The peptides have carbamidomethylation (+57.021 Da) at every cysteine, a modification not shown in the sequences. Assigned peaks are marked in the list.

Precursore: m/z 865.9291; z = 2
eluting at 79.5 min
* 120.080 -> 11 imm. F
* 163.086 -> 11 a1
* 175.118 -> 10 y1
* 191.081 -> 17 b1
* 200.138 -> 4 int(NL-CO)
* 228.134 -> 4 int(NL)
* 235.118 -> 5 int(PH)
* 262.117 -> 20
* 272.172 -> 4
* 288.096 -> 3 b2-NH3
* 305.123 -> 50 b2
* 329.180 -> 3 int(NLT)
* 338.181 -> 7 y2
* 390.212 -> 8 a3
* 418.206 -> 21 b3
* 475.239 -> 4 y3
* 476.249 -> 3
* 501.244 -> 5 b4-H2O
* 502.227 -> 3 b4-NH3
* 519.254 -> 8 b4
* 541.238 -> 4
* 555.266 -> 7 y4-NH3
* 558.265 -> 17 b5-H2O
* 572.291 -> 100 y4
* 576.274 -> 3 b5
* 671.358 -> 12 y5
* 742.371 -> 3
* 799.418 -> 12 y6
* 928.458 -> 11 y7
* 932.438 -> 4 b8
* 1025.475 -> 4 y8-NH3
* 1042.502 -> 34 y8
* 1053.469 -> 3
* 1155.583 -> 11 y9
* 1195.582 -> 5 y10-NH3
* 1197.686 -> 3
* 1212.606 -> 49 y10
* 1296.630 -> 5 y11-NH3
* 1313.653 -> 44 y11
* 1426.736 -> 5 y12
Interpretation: [Carbamyl]-FNLTGLNEQVPHYR
Chance of being right: 99%
Modified residues: carbamylation on the N-terminus
Theoretical neutral mass: 1729.8536 Da
Precursor mass error: -5.8 ppm
Backbone bonds with an ion: 13 of 13
From protein: Casein kinase II subunit beta (CSNK2B, P67870)
Residues: 34-47
Measured neutral mass: 1729.844 Da

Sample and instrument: The sample was obtained from Homo sapiens. Conditions of this sample: run type: fraction series; strain: HEK293; material: cells; dose: 1 mg peptide; fraction: 03. The digesting enzyme was trypsin. Fragmentation by HCD.